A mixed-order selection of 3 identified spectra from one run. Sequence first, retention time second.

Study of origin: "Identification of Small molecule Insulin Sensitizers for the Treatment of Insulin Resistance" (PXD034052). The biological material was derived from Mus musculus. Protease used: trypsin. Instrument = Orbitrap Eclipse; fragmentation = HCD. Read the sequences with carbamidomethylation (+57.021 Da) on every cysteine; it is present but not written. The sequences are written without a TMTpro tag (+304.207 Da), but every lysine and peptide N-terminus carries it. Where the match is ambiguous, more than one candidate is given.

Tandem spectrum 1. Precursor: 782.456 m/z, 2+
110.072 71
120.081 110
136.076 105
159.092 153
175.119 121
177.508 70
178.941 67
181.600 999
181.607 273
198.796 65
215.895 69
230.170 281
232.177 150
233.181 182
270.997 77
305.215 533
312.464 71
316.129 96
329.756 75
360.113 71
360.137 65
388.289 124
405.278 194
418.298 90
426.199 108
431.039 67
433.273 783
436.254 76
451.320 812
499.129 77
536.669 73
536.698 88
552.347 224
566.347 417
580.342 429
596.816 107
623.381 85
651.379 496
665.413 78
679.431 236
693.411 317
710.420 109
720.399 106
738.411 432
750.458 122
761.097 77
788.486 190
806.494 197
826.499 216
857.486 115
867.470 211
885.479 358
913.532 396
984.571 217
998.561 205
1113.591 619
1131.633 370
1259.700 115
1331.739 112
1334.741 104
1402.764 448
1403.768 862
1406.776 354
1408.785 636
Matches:
#1 QFASFIDK (99%)
Annotated peaks:
110.072 71 n/a
120.081 110 imm(F)
136.076 105 n/a
159.092 153 n/a
175.119 121 n/a
177.508 70 n/a
178.941 67 n/a
181.600 999 n/a
181.607 273 n/a
198.796 65 n/a
215.895 69 n/a
230.170 281 n/a
232.177 150 n/a
233.181 182 n/a
270.997 77 n/a
305.215 533 whole tag
312.464 71 n/a
316.129 96 n/a
329.756 75 n/a
360.113 71 n/a
360.137 65 n/a
388.289 124 n/a
405.278 194 a1
418.298 90 n/a
426.199 108 n/a
431.039 67 n/a
433.273 783 b1
436.254 76 n/a
451.320 812 y1
499.129 77 n/a
536.669 73 n/a
536.698 88 n/a
552.347 224 a2
566.347 417 y2
580.342 429 b2
596.816 107 n/a
623.381 85 a3
651.379 496 b3
665.413 78 n/a
679.431 236 y3
693.411 317 n/a
710.420 109 a4
720.399 106 b4-H2O
738.411 432 b4
750.458 122 n/a
761.097 77 n/a
788.486 190 n/a
806.494 197 n/a
826.499 216 y4
857.486 115 a5
867.470 211 b5-H2O
885.479 358 b5
913.532 396 y5
984.571 217 y6
998.561 205 b6
1113.591 619 b7
1131.633 370 y7
1259.700 115 n/a
1331.739 112 n/a
1334.741 104 n/a
1402.764 448 n/a
1403.768 862 n/a
1406.776 354 n/a
1408.785 636 n/a
Eluted at 42.8 min

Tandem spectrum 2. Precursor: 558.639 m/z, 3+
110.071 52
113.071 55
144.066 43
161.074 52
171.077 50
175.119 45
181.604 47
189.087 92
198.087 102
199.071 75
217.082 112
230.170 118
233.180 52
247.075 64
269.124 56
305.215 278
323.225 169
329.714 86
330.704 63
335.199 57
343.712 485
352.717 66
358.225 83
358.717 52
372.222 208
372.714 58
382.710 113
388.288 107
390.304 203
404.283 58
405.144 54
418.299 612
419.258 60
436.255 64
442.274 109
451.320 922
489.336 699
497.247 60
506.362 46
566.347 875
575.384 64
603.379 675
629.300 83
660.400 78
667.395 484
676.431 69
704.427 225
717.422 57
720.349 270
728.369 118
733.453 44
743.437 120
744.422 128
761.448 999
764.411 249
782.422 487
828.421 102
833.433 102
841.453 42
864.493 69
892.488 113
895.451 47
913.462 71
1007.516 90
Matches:
#1 IANTGMDTDK (99%)
Annotated peaks:
110.071 52 n/a
113.071 55 n/a
144.066 43 n/a
161.074 52 n/a
171.077 50 n/a
175.119 45 n/a
181.604 47 n/a
189.087 92 DT-CO internal
198.087 102 n/a
199.071 75 DT-H2O internal
217.082 112 DT internal
230.170 118 n/a
233.180 52 n/a
247.075 64 MD internal
269.124 56 n/a
305.215 278 whole tag
323.225 169 n/a
329.714 86 n/a
330.704 63 n/a
335.199 57 n/a
343.712 485 n/a
352.717 66 n/a
358.225 83 n/a
358.717 52 n/a
372.222 208 n/a
372.714 58 n/a
382.710 113 y4-H2O^2
388.288 107 n/a
390.304 203 a1
404.283 58 n/a
405.144 54 TGMD internal
418.299 612 b1
419.258 60 n/a
436.255 64 n/a
442.274 109 n/a
451.320 922 y1
489.336 699 b2
497.247 60 n/a
506.362 46 n/a
566.347 875 y2
575.384 64 a3
603.379 675 b3
629.300 83 n/a
660.400 78 n/a
667.395 484 y3
676.431 69 a4
704.427 225 b4
717.422 57 n/a
720.349 270 n/a
728.369 118 n/a
733.453 44 a5
743.437 120 b5-H2O
744.422 128 b5-NH3
761.448 999 b5
764.411 249 y4-H2O
782.422 487 y4
828.421 102 n/a
833.433 102 n/a
841.453 42 n/a
864.493 69 a6
892.488 113 b6
895.451 47 y5-H2O
913.462 71 y5
1007.516 90 b7
Eluted at 14.6 min

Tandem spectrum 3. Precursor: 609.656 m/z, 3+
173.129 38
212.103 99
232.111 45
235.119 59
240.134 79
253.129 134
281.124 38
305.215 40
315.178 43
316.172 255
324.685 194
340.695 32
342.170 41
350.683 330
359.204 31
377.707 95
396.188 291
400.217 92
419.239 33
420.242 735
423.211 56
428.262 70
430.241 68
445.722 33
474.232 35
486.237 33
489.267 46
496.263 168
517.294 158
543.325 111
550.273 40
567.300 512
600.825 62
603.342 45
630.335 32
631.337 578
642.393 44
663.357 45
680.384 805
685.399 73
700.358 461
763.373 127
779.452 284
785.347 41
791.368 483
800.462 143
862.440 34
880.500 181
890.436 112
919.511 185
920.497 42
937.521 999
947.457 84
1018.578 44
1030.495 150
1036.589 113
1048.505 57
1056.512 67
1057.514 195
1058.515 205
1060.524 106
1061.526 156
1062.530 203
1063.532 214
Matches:
#1 DPNCVGTVLASRPH (99%)
Annotated peaks:
173.129 38 n/a
212.103 99 PN internal
232.111 45 n/a
235.119 59 y2-H2O
240.134 79 n/a
253.129 134 y2
281.124 38 n/a
305.215 40 whole tag
315.178 43 ASR internal
316.172 255 n/a
324.685 194 n/a
340.695 32 y6^2
342.170 41 n/a
350.683 330 n/a
359.204 31 n/a
377.707 95 n/a
396.188 291 n/a
400.217 92 n/a
419.239 33 n/a
420.242 735 b1
423.211 56 n/a
428.262 70 LASR internal
430.241 68 n/a
445.722 33 n/a
474.232 35 n/a
486.237 33 n/a
489.267 46 n/a
496.263 168 y4
517.294 158 b2
543.325 111 n/a
550.273 40 y5-NH3
567.300 512 y5
600.825 62 n/a
603.342 45 a3
630.335 32 n/a
631.337 578 b3
642.393 44 n/a
663.357 45 y6-NH3
680.384 805 y6
685.399 73 n/a
700.358 461 n/a
763.373 127 a4
779.452 284 y7
785.347 41 n/a
791.368 483 b4
800.462 143 n/a
862.440 34 a5
880.500 181 y8
890.436 112 b5
919.511 185 y9-H2O
920.497 42 y9-NH3
937.521 999 y9
947.457 84 b6
1018.578 44 y10-H2O
1030.495 150 b7-H2O
1036.589 113 y10
1048.505 57 b7
1056.512 67 n/a
1057.514 195 n/a
1058.515 205 n/a
1060.524 106 n/a
1061.526 156 n/a
1062.530 203 n/a
1063.532 214 n/a
Eluted at 14.7 min